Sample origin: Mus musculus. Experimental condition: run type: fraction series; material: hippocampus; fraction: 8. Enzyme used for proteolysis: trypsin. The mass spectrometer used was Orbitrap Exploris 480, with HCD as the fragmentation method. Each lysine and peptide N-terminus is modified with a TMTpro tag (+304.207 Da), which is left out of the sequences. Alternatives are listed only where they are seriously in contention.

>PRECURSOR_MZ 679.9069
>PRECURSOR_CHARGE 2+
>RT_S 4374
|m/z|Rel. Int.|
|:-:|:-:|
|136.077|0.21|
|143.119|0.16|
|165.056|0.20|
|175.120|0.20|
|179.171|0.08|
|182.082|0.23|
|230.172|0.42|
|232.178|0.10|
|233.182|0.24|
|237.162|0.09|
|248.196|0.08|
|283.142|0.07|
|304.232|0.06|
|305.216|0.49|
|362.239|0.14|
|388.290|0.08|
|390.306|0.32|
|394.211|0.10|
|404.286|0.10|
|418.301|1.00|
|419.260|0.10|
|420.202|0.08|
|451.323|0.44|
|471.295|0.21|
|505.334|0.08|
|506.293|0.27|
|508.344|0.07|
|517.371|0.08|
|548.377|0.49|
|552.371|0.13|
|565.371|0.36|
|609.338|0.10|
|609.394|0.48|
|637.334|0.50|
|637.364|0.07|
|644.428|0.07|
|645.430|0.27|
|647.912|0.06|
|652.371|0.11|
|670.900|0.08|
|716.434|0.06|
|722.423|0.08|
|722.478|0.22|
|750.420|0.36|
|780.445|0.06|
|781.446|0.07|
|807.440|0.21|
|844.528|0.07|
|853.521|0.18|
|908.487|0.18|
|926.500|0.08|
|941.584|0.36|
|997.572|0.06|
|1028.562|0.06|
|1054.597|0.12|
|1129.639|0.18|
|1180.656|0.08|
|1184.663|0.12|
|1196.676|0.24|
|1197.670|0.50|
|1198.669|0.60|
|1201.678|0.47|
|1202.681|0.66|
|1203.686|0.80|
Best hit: GGSMLGTK (0.99)
PTMs: only the fixed ones
Molecular formula: C46[13C]14H105N11[15N]4O17S
Calculated monoisotopic mass: 1357.7885 Da
Bond coverage: 7 of 7
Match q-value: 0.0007
Taxon: Mus musculus
Order not fixed by the main ion series: none
Identified fragments: 305.216 cleaved tag; 362.239 b1+; 419.260 b2+; 451.323 y1+; 506.293 b3+; 552.371 y2+; 609.338 a4+; 609.394 y3+; 637.334 b4+; 670.900 precursor-H2O++; 722.423 a5+; 722.478 y4+; 750.420 b5+; 807.440 b6+; 853.521 y5+; 908.487 b7+; 997.572 y7+